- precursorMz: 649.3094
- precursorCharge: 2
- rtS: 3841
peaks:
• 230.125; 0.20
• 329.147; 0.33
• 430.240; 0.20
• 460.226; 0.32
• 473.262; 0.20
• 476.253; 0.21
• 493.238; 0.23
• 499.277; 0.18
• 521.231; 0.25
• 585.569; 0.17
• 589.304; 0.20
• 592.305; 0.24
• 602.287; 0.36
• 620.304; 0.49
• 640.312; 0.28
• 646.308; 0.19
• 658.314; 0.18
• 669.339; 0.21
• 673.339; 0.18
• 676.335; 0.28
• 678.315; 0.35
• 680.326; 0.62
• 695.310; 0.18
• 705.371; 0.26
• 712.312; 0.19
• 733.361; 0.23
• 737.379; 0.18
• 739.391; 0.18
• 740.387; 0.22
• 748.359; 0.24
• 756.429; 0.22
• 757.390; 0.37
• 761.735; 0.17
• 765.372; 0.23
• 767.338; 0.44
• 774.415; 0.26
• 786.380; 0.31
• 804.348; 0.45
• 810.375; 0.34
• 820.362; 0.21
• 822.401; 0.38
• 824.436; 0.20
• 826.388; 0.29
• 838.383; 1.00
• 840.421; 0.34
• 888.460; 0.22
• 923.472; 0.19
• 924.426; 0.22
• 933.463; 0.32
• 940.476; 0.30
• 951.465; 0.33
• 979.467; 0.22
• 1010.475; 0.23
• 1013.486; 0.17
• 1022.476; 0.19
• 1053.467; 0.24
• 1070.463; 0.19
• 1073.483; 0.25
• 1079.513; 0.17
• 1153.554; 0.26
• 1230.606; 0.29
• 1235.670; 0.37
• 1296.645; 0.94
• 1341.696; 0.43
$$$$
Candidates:
- FQSSAVM[Oxidation]ALQEA - 99%
Modified residues: oxidation on M7
Elemental formula: C55H88N14O20S
Error: +1.7 ppm
Intensity explained: 28%
Bonds covered: 7 of 11
Measured neutral mass: 1296.604 Da
Peptide ends: one end was not made by the enzyme
Order not shown by the fragments: F1-Q2, S3-A5, E11-A12
What each peak is: y3-H2O (329.147), a5 (493.238), b5 (521.231), a6 (592.305), b6-H2O (602.287), b6 (620.304), precursor-H2O(2+) (640.312), y6 (678.315), b7 (767.338), b8-H2O (820.362), b8 (838.383), b9-H2O (933.463), b9 (951.465), y10 (1022.476), b10 (1079.513)

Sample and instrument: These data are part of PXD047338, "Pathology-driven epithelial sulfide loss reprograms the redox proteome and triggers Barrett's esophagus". Organism of origin: Homo sapiens. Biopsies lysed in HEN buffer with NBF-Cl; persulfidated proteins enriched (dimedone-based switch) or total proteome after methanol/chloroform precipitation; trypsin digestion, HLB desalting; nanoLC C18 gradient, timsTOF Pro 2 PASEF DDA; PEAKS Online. Recorded for this sample: material: esophageal biopsy. The sample was digested using trypsin. MS used: timsTOF Pro 2.